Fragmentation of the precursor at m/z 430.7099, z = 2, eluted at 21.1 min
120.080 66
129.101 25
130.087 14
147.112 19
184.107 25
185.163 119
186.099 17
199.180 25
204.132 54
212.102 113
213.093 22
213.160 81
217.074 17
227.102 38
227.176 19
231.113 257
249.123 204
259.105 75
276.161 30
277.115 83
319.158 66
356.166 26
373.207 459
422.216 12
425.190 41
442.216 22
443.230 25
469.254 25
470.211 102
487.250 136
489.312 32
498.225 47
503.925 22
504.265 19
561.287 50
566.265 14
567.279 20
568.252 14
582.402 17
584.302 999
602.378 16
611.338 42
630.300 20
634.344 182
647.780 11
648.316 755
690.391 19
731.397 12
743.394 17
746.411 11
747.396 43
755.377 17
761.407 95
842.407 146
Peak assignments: 147.112 -> y1 +K; 373.207 -> y3 +PE; 487.250 -> y4 +N; 584.302 -> y5 +P; 277.115 -> b2 +EF; 129.101 -> y1-18; 130.087 -> y1-17; 567.279 -> y5-17; 259.105 -> b2-18; 249.123 -> a2; 184.107 -> int PN-28; 212.102 -> int PN; 227.102 -> int PE; 120.080 -> imm F
Possible sequences:
#1 EFPNPEK [0.98]
Modified residues: none
Monoisotopic mass: 859.4076 Da
Mass error: -2.7 ppm
Bonds covered: 4 of 6
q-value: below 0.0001

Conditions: Protein digestion was performed with trypsin.